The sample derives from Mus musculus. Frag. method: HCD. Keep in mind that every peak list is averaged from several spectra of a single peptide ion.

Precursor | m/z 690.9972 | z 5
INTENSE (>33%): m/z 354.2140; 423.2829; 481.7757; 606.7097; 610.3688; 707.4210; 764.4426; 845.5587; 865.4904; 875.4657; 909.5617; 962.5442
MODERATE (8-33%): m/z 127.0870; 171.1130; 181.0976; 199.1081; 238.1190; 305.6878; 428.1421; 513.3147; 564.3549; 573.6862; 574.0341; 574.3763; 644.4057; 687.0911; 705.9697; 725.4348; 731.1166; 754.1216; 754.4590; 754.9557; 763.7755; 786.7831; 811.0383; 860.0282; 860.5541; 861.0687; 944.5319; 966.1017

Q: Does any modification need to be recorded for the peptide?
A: Yes. On the peptide: an iTRAQ 4-plex tag on the N-terminus, an iTRAQ 4-plex tag on K1, an iTRAQ 4-plex tag on K3, phosphorylation on S4 and an iTRAQ 4-plex tag on K7.

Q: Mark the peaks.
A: 707.4210: y6, 764.4426: y7, 610.3688: y5, 423.2829: b4-H3PO4++, 962.5442: y9, 909.5617: b11++, 606.7097: b11+++, 481.7757: y9++, 865.4904: y8, 354.2140: y6++, 845.5587: b4-H3PO4, 944.5319: y9-H2O, 171.1130: internal PT-CO, 966.1017: b12++, 860.0282: b10++, 513.3147: y4, 199.1081: internal PT, 763.7755: b15+++, 754.9557: b8++, 573.6862: b10+++, 181.0976: internal PT-H2O, 705.9697: b8-H3PO4++, 644.4057: b12+++, 687.0911: b13+++, 305.6878: y5++, 811.0383: b10-H3PO4++, 725.4348: b14+++

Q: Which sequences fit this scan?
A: [+144.1021]-K[+144.1021]SK[+144.1021]S[+79.9663]PPK[+144.1021]VPIVIQDDSLPTGPPPQIR (highly likely); or [+144.1021]-K[+144.1021]S[+79.9663]K[+144.1021]SPPK[+144.1021]VPIVIQDDSLPTGPPPQIR (less likely)
Localization is not certain.

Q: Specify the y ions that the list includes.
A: y4, y5, y6, y7, y8 and y9.

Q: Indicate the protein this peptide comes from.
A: SUZ RNA-binding domain-containing (Szrd1, Q6NXN1), residues 36 to 61.

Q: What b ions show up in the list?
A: b8, b10, b11, b12, b13, b14 and b15.

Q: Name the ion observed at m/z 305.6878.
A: The signal at m/z 305.6878 corresponds to y5++, namely the last 5 residues (PPQIR), charge 2+.